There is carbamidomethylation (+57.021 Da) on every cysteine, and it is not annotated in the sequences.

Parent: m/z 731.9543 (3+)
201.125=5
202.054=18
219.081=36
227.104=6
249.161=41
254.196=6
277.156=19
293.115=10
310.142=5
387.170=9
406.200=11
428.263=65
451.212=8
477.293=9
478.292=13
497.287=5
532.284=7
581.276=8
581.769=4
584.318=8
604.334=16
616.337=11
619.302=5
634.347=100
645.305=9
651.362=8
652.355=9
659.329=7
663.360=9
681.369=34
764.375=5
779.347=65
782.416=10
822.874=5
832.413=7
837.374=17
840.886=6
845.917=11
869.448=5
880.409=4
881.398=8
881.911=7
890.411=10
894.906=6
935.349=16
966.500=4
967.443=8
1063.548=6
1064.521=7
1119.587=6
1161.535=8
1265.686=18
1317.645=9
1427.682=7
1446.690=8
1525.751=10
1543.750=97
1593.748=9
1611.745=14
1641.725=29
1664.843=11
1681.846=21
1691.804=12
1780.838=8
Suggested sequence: AM[+15.9949]VS[+79.9663]PFHS[+79.9663]PPSTPSS[+79.9663]PGVR (0.90); AM[+15.9949]VS[+79.9663]PFHS[+79.9663]PPSTPS[+79.9663]SPGVR (0.05)
Positional isomers that this scan does not fully resolve.
Monoisotopic mass: 2192.8404 Da
Mass error: +0.3 ppm
Explained intensity: 31%
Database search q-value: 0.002
Protein: CapZ-interacting protein (RCSD1, Q6JBY9)
Protein positions: 113-131
Organism: Homo sapiens
Measured neutral mass: 2192.841 Da
Fragment annotation for the first candidate:
m/z 428.263: y4+
m/z 779.347: y7+
m/z 219.081: b2+
m/z 681.369: y7-H3PO4+
m/z 935.349: b8-H3PO4+
m/z 1611.745: y15-H3PO4+
m/z 782.416: y8-H3PO4+
m/z 387.170: b4-H3PO4+
m/z 1161.535: y11+
m/z 584.318: y6-H3PO4+
m/z 581.276: y11++
m/z 532.284: y11-H3PO4++
m/z 1063.548: y11-H3PO4+
m/z 497.287: y5-H3PO4+
m/z 869.448: y9-H3PO4+
m/z 966.500: y10-H3PO4+

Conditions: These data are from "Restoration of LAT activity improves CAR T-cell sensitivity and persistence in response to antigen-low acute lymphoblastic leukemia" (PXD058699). Taxonomy: Homo sapiens. Proteins were cut into peptides with trypsin. Analysis was carried out on Q Exactive HF-X. Processing: isotope clusters collapsed and converted to charge 1; other peaks left as measured.